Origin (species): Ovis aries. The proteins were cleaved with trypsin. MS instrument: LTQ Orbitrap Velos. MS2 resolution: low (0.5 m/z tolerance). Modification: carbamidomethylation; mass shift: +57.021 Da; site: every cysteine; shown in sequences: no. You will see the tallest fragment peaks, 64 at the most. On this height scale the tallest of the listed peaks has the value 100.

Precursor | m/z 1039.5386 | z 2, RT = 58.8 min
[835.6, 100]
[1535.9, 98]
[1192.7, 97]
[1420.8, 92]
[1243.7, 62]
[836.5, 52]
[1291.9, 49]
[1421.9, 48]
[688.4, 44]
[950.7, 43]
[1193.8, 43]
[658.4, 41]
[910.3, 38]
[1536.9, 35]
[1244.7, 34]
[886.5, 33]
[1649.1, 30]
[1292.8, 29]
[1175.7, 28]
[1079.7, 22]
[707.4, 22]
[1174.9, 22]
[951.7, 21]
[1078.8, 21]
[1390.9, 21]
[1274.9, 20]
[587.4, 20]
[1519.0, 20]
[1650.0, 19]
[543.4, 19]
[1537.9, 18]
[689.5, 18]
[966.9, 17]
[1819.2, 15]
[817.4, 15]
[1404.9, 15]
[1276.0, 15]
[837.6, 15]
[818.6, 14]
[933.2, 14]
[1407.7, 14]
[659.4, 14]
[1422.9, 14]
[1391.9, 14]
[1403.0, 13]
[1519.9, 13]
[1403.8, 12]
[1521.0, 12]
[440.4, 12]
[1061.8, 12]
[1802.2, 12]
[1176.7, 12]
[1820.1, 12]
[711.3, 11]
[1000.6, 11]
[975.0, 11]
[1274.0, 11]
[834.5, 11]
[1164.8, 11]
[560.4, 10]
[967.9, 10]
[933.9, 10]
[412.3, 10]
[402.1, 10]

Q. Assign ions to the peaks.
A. b4-18 (412.3) | b5 (543.4) | y5 (587.4) | b6 (658.4) | b6 isotope (659.4) | y6 (688.4) | y6 isotope (689.5) | y12^2 (711.3) | y7 (835.6) | y7 isotope (836.5) | b8 (886.5) | y16^2 (910.3) | y8 (950.7) | y8 isotope (951.7) | b9 (1000.6) | y9 (1078.8) | y10-17 (1175.7) | y10-17 isotope (1176.7) | y10 (1192.7) | y10 isotope (1193.8) | b11 (1243.7) | b11 isotope (1244.7) | y11 (1291.9) | y11 isotope (1292.8) | b12 (1390.9) | b12 isotope (1391.9) | y12 (1420.8) | y12 isotope (1421.9) | y13 (1535.9) | y13 isotope (1536.9) | y14 (1649.1) | y14 isotope (1650.0) | y16 (1819.2) | y16 isotope (1820.1)

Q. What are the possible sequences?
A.
1. MKGLIDEVNQDFTGRINK (firm, 99%)